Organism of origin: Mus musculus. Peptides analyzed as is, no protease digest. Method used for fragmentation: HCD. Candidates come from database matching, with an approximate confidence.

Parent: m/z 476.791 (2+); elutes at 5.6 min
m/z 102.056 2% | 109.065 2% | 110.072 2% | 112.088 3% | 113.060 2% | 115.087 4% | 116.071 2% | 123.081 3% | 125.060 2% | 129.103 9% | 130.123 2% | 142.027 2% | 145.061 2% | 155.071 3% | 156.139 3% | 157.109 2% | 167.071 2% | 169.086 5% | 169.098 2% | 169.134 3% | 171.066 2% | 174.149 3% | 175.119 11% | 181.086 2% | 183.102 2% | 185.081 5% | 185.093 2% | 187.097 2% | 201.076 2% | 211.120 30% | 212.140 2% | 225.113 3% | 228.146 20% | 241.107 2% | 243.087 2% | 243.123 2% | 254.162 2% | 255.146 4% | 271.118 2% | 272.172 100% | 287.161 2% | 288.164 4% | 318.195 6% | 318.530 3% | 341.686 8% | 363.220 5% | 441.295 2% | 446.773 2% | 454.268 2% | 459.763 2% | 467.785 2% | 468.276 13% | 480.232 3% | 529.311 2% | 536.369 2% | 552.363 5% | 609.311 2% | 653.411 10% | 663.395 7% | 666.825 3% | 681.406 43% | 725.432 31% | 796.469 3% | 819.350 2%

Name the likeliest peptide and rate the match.
ARPVKEPR (99%)

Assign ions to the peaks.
{"immonium E": 102.056, "immonium R-NH3": 112.088, "y1-H2O": 157.109, "y1": 175.119, "b2-NH3": 211.120, "b2": 228.146, "y2-H2O": 254.162, "y2-NH3": 255.146, "y2": 272.172, "y6^2": 363.220, "int. PVKE": 454.268, "precursor-H2O^2": 467.785, "precursor-NH3^2": 468.276, "y4": 529.311, "b5": 552.363, "a6": 653.411, "b6-H2O": 663.395, "b6": 681.406, "y6": 725.432}